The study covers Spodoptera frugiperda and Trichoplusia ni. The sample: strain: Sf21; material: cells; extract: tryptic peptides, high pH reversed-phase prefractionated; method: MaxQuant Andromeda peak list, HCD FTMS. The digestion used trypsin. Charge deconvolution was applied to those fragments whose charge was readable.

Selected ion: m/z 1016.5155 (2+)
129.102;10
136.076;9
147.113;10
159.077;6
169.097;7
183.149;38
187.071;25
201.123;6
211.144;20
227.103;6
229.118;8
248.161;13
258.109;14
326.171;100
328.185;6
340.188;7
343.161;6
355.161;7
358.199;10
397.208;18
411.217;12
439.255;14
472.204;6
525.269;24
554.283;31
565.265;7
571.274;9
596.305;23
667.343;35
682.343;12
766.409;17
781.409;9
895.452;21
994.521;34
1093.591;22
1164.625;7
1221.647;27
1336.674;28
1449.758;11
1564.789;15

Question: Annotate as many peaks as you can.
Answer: y1 +K = 147.113; y2 +T = 248.161; y4 +NY = 525.269; y5 +A = 596.305; y6 +A = 667.343; y7 +V = 766.409; y8 +E = 895.452; y9 +V = 994.521; y10 +V = 1093.591; y11 +A = 1164.625; y12 +G = 1221.647; y13 +N[+0.9840] = 1336.674; y14 +L = 1449.758; y15 +D = 1564.789; b2 +GE = 187.071; b3 +A = 258.109; b4 +P = 355.161; y1-H2O = 129.102; b6-H2O = 565.265; a2 = 159.077; internal AP = 169.097; internal PL-CO = 183.149; internal LD-CO = 201.123; internal PL = 211.144; internal LD = 229.118; internal PLD = 326.171; internal VVE = 328.185; internal N[+0.9840]GAV = 343.161; internal APLD = 397.208; internal PLDL = 439.255; internal PLDLN[+0.9840] = 554.283; imm Y = 136.076

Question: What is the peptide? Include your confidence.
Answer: GEAPLDLN[+0.9840]GAVVEVAANYTK, probability 99%

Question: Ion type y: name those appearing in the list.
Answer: y1, y2, y4, y5, y6, y7, y8, y9, y10, y11, y12, y13, y14 and y15.

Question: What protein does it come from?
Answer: Spectrin beta chain, non-erythrocytic 2 (LOC118267743, A0A9R0DMT1, Spodoptera frugiperda), residues 2541 to 2560 (other genes whose proteins hold it: 1).